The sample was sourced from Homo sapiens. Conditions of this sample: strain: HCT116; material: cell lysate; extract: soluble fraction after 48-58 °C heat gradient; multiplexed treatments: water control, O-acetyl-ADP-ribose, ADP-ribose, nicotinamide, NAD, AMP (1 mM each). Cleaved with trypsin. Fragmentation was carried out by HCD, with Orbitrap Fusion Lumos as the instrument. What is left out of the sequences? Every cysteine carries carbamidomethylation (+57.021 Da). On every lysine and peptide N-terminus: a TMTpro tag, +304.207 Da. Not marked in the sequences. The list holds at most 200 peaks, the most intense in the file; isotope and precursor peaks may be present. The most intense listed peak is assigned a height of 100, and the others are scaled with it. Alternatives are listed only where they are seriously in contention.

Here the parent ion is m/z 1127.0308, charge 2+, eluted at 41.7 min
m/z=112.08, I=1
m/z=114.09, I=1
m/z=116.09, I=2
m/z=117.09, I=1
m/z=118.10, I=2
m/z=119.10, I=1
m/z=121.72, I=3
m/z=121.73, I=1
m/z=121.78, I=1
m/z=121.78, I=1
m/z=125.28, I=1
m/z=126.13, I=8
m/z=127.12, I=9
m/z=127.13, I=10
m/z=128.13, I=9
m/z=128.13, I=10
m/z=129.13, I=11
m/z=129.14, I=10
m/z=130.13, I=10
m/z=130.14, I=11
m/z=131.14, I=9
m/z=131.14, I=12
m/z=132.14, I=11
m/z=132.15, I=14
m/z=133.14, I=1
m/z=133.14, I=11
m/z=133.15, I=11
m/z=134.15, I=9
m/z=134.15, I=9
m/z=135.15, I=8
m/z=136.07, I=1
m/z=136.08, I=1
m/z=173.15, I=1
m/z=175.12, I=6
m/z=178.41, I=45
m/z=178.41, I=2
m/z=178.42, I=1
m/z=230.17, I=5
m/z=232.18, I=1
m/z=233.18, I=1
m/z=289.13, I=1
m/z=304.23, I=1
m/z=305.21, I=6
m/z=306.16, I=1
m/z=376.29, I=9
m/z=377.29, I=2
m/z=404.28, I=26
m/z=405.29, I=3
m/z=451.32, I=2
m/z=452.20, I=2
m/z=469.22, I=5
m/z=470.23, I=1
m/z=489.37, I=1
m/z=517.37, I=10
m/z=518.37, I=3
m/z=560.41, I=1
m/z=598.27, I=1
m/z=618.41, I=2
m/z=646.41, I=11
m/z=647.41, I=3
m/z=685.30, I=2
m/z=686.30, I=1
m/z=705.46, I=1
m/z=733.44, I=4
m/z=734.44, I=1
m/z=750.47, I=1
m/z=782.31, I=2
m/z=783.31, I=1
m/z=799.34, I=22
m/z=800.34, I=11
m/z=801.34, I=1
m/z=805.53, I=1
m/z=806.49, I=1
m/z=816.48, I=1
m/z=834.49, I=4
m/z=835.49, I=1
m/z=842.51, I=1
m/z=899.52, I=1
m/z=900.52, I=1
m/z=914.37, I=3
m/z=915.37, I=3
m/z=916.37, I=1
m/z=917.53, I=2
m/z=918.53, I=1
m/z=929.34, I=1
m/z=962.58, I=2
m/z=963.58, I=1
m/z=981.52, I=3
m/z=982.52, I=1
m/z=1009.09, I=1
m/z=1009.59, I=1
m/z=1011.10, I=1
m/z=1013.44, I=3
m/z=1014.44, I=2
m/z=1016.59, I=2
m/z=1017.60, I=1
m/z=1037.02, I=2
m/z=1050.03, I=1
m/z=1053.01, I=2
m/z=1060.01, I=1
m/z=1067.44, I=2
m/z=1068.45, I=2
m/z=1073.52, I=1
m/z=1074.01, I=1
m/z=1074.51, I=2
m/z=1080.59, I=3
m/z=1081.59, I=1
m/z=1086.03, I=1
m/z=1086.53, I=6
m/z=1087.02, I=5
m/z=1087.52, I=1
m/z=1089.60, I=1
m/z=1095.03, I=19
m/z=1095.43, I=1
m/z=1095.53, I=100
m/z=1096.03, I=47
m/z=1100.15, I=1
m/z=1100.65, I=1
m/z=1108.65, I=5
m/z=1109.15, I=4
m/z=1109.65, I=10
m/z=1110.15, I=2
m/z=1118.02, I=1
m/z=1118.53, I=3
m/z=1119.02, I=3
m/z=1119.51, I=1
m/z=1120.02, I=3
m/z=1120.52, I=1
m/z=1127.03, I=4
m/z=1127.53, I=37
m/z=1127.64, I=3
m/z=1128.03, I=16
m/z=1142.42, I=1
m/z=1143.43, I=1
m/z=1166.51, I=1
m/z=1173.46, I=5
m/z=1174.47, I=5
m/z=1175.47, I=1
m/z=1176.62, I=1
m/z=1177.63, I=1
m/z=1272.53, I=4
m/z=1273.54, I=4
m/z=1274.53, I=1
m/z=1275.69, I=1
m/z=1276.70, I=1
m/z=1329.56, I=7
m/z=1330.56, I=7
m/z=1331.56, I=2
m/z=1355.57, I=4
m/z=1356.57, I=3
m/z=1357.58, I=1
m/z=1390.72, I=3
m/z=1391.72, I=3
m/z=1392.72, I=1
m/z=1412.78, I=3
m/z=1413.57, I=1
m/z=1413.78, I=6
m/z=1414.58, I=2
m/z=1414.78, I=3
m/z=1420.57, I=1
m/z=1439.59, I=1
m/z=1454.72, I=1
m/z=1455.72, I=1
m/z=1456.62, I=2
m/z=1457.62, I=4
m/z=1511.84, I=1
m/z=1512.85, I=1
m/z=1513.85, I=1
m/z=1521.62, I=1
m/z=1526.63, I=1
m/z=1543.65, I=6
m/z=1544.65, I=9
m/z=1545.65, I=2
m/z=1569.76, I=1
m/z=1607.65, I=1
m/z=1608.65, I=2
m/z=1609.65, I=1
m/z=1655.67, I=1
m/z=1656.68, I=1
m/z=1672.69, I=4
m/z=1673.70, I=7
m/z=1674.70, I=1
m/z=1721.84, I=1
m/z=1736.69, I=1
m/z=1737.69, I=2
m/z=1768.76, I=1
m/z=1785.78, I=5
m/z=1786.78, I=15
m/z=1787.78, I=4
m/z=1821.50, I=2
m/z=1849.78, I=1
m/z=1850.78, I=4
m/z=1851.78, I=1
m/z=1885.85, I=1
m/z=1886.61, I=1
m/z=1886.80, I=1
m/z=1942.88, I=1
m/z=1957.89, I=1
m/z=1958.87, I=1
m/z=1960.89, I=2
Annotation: 175.12 [y1+]; 306.16 [y2+]; 469.22 [y3+]; 598.27 [y4+]; 685.30 [y5+]; 799.34 [y6+]; 914.37 [y7+]; 1013.44 [y8+]; 1173.46 [y9+]; 1272.53 [y10+]; 1607.65 [y13+]; 1736.69 [y14+]; 1849.78 [y15+]; 404.28 [b1+]; 517.37 [b2+]; 646.41 [b3+]; 733.44 [b4+]; 834.49 [b5+]; 981.52 [b6+]; 1080.59 [b7+]; 1454.72 [b10+]; 289.13 [y2-NH3+]; 452.20 [y3-NH3+]; 782.31 [y6-NH3+]; 1355.57 [y11-CH4SO+]; 1456.62 [y12-CH4SO+]; 1543.65 [y13-CH4SO+]; 1672.69 [y14-CH4SO+]; 1785.78 [y15-CH4SO+]; 816.48 [b5-H2O+]; 917.53 [b6-CH4SO+]; 1016.59 [b7-CH4SO+]; 1176.62 [b8-CH4SO+]; 1275.69 [b9-CH4SO+]; 1390.72 [b10-CH4SO+]; 376.29 [a1+]; 489.37 [a2+]; 618.41 [a3+]; 806.49 [a5+]; 1095.03 [prec-CH4SO++]; 1118.02 [prec-H2O++]; 1127.03 [prec++]; 136.08 [imm Y]; 305.21 [intact tag]; 126.13 [tag reporter]; 127.12 [tag reporter]; 127.13 [tag reporter]; 128.13 [tag reporter]; 128.13 [tag reporter]; 129.13 [tag reporter]; 129.14 [tag reporter]; 130.13 [tag reporter]; 130.14 [tag reporter]; 131.14 [tag reporter]; 131.14 [tag reporter]; 132.14 [tag reporter]; 132.15 [tag reporter]; 133.14 [tag reporter]; 133.14 [tag reporter]; 133.15 [tag reporter]; 134.15 [tag reporter]; 134.15 [tag reporter]; 135.15 [tag reporter]; 377.29 [a1+ isotope]; 405.29 [b1+ isotope]; 470.23 [y3+ isotope]; 518.37 [b2+ isotope]; 647.41 [b3+ isotope]; 686.30 [y5+ isotope]; 734.44 [b4+ isotope]; 783.31 [y6-NH3+ isotope]; 800.34 [y6+ isotope]; 801.34 [y6+ 2nd isotope]; 835.49 [b5+ isotope]; 915.37 [y7+ isotope]; 916.37 [y7+ 2nd isotope]; 918.53 [b6-CH4SO+ isotope]; 982.52 [b6+ isotope]; 1014.44 [y8+ isotope]; 1017.60 [b7-CH4SO+ isotope]; 1081.59 [b7+ isotope]; 1174.47 [y9+ isotope]; 1175.47 [y9+ 2nd isotope]; 1177.63 [b8-CH4SO+ isotope]; 1273.54 [y10+ isotope]; 1274.53 [y10+ 2nd isotope]; 1276.70 [b9-CH4SO+ isotope]; 1356.57 [y11-CH4SO+ isotope]; 1357.58 [y11-CH4SO+ 2nd isotope]; 1391.72 [b10-CH4SO+ isotope]; 1392.72 [b10-CH4SO+ 2nd isotope]; 1455.72 [b10+ isotope]; 1544.65 [y13-CH4SO+ isotope]; 1545.65 [y13-CH4SO+ 2nd isotope]; 1673.70 [y14-CH4SO+ isotope]; 1674.70 [y14-CH4SO+ 2nd isotope]
Top candidate: VLESTM(+15.99)VCVDNSEYMR
Reliability: firm, 99%
PTMs: oxidation on M6 | Elemental formula: C87[13C]7H154N22[15N]2O33S3 | Share of listed intensity explained: 51% | Backbone bonds with an ion: 15 of 15 | Source protein: 26S proteasome non-ATPase regulatory subunit 4 (PSMD4, P55036) | Measured neutral mass: 2252.047 Da | Residues the ladder does not order: none